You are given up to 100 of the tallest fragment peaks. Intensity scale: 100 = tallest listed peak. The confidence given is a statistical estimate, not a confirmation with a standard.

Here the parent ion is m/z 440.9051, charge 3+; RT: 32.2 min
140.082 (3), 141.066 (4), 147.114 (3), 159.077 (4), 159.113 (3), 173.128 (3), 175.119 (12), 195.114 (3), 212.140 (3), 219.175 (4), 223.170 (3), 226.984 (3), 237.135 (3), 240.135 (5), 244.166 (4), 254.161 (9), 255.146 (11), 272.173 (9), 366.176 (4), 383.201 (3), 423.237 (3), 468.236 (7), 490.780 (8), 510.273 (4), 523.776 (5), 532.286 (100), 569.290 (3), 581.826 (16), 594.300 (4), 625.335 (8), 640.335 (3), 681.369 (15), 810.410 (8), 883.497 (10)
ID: ASVPREPGGPTPR - almost certain, 99%
PTMs: none; Theoretical neutral mass: 1319.6946 Da; Precursor mass error: -0.9 ppm; Intensity explained: 76%; Cleavages seen: 7 of 12; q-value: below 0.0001; Source protein: Phosphoribosylformylglycinamidine synthase (PFAS, F7DW21); Location: 1108-1120; Species: Equus caballus; Neutral mass: 1319.693 Da; Order not shown by the fragments: P4-R5, P7-T11
Peak labels: b2-H2O (141.066), b2 (159.077), y1 (175.119), b3-H2O (240.135), y2-H2O (254.161), y2-NH3 (255.146), y2 (272.173), internal PRE (383.201), y5-NH3 (510.273), y10-NH3++ (523.776), y10++ (532.286), y11++ (581.826), internal PREPGG (594.300), y12++ (625.335), b6 (640.335), y7 (681.369), y8 (810.410)

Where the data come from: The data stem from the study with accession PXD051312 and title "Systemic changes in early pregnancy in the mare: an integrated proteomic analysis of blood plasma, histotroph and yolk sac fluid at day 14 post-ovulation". Sample: Equus caballus. Plasma lysed in Na2CO3 with inhibitors, sonicated, urea/thiourea denatured, reduced (DTT), alkylated (iodoacetamide), Lys-C/trypsin digested, lipids precipitated with formic acid, desalted; processed in batches of 12; LC-MS/MS on Orbitrap (Exactive Plus / Exploris 480). The enzyme used for digestion was trypsin. The peptide ions were fragmented by HCD.